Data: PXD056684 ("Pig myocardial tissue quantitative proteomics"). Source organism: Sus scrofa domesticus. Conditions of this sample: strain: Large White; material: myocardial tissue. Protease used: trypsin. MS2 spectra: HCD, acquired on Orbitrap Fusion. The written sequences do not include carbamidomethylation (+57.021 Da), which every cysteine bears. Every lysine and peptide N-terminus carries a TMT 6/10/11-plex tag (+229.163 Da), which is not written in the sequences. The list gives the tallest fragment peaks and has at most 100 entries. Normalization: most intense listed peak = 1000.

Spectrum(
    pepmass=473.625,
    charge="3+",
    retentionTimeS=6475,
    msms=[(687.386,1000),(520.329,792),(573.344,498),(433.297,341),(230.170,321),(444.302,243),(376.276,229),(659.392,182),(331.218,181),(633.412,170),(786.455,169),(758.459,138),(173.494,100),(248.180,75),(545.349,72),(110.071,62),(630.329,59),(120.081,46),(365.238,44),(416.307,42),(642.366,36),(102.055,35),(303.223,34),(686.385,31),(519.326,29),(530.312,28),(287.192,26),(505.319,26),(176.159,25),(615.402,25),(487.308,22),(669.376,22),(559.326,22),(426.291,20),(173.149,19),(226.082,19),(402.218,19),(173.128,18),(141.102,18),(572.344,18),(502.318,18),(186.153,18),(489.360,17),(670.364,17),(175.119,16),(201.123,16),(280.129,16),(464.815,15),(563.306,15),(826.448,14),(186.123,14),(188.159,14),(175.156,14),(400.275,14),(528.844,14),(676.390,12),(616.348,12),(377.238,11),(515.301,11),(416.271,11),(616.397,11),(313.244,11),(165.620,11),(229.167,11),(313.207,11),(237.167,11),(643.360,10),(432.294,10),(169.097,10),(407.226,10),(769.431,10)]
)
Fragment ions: 102.055 (Imm-E), 173.128 (internal-LS-28), 201.123 (internal-LS), 230.170 (intact tag), 303.223 (a1), 331.218 (b1), 376.276 (y1), 416.271 (y2-17), 416.307 (a2), 426.291 (b2-18), 433.297 (y2), 444.302 (b2), 502.318 (y3-18), 520.329 (y3), 545.349 (a3), 573.344 (b3), 615.402 (y4-18), 633.412 (y4), 659.392 (a4), 669.376 (b4-18), 670.364 (b4-17), 687.386 (b4), 758.459 (a5), 769.431 (b5-17), 786.455 (b5)
Peptide call: TLENVLSGK (prob. 0.99)
Molecular formula: C57[13C]8H113N13[15N]2O19; Theoretical neutral mass: 1417.8546 Da; Intensity explained: 81%; Bond coverage: 8 of 8; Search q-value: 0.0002; Measured neutral mass: 1417.853 Da; Stretches of unproven order: none